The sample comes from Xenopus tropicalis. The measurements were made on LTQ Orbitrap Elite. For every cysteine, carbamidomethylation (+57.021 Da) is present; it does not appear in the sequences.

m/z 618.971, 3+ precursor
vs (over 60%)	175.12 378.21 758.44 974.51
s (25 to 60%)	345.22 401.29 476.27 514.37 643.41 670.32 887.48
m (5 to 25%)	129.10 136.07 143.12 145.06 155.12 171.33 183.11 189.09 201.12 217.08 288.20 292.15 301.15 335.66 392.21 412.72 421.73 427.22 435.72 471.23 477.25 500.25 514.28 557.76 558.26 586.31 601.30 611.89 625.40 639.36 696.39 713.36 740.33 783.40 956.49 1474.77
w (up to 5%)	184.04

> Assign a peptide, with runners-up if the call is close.
SGGRKDS(ph)LSEDELLLR [high, 90%]; or S(ph)GGRKDSLSEDELLLR [very low, 10%]

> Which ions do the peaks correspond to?
b2	145.06
y1	175.12
int. LS-H2O	183.11
int. SE-CO	189.09
int. LS	201.12
int. SE	217.08
y2	288.20
b6-H2O++	292.15
b6++	301.15
b7-H3PO4++	335.66
b8-H3PO4++	392.21
y3	401.29
b9-H3PO4++	435.72
b10-H3PO4++	500.25
y4	514.37
b11-H3PO4++	557.76
precursor-H3PO4+++	586.31
b6	601.30
y5-H2O	625.40
y5	643.41
b7-H3PO4	670.32
y6	758.44
y7	887.48
y8-H2O	956.49
y8	974.51

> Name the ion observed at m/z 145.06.
The peak at m/z 145.06 is b2: the first 2 residues (SG), charge 1+.

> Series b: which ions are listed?
b2 and b6.

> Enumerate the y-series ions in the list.
y1, y2, y3, y4, y5, y6, y7 and y8.